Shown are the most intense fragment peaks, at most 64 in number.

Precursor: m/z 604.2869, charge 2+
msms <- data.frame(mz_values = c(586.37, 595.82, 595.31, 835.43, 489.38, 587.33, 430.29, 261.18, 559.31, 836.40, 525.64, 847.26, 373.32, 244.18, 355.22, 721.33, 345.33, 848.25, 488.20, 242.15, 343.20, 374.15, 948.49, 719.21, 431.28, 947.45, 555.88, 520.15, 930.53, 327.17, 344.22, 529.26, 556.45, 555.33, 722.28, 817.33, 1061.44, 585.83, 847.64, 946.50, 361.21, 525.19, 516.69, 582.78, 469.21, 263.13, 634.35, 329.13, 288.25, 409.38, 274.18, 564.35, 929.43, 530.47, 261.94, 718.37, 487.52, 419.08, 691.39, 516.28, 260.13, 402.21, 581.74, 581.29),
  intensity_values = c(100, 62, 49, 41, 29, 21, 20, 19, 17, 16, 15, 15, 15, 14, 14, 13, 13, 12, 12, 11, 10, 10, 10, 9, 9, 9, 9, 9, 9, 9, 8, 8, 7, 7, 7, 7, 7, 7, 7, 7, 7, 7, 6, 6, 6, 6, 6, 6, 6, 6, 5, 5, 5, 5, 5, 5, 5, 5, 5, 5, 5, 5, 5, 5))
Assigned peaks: 261.18 [y2], 520.15 [y4], 634.35 [y5], 721.33 [y6], 361.21 [y6^2], 835.43 [y7], 948.49 [y8], 260.13 [b3], 373.32 [b4], 947.45 [b9], 1061.44 [b10], 244.18 [y2-NH3], 343.20 [y3-NH3], 817.33 [y7-H2O], 242.15 [b3-H2O], 355.22 [b4-H2O], 469.21 [b5-H2O], 929.43 [b9-H2O], 345.33 [a4], 930.53 [y8-H2O or b9-NH3], 595.31 [precursor-H2O^2], 722.28 [y6 iso1], 836.40 [y7 iso1]
Potential peptides:
* GTTINSNC(+57.02)VNK (very high)
Calculated monoisotopic mass: 1206.5663 Da | Precursor error: -5.8 ppm | Intensity explained: 37% | Protein: EF-hand domain-containing protein (AB1Y20_004348, A0AB34IW44) | Location: 158-168 | Species: Prymnesium parvum

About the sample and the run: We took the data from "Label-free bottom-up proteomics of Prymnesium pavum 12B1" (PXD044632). The material is from Prymnesium parvum. Conditions of this sample: strain: 12B1; material: lyophilized cell pellet; extract: tryptic peptides (urea/SDS lysate). Digestion protease: trypsin. Fragmentation was carried out by CID, with Orbitrap Fusion as the instrument. Fragment tolerance: 0.5 m/z.